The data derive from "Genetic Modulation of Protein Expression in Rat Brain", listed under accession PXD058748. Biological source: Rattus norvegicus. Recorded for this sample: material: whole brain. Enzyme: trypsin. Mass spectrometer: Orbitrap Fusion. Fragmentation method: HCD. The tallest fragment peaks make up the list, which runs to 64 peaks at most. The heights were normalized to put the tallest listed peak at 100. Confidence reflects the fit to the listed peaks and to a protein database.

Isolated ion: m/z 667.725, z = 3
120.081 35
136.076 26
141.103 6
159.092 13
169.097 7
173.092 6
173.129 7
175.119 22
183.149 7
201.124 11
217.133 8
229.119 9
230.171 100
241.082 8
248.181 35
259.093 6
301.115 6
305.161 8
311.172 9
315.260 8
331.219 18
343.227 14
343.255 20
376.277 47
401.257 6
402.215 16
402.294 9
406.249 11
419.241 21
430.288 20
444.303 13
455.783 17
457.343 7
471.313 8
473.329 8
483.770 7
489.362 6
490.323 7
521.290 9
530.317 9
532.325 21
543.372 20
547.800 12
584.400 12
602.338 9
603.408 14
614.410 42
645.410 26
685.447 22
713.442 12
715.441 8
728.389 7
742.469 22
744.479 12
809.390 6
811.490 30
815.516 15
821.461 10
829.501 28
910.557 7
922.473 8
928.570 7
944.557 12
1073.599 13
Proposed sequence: (+229.16)-TIVAAGSVEEAVILPFR, 99%
PTMs: a TMT 6/10/11-plex tag on the N-terminus
Elemental formula: C89[13C]4H154N21[15N]O26
Monoisotopic mass: 2000.1509 Da
Measured neutral mass: 2000.153 Da
Order not fixed by the main ion series: P15-F16
Fragment matches: 230.171 is cleaved tag, 614.410 is b(4), 120.081 is imm(F), 811.490 is b(7)-H2O, 829.501 is b(7), 645.410 is y(5), 175.119 is y(1), 742.469 is b(6), 685.447 is b(5), 419.241 is y(3), 532.325 is y(4), 543.372 is b(3), 331.219 is b(1), 402.215 is y(3)-NH3, 815.516 is y(7), 444.303 is b(2), 1073.599 is y(9), 744.479 is y(6), 944.557 is y(8), 201.124 is internal VE-CO, 229.119 is internal VE, 241.082 is internal EE-H2O, 305.161 is y(2)-NH3, 910.557 is b(8)-H2O, 928.570 is b(8), 259.093 is internal EE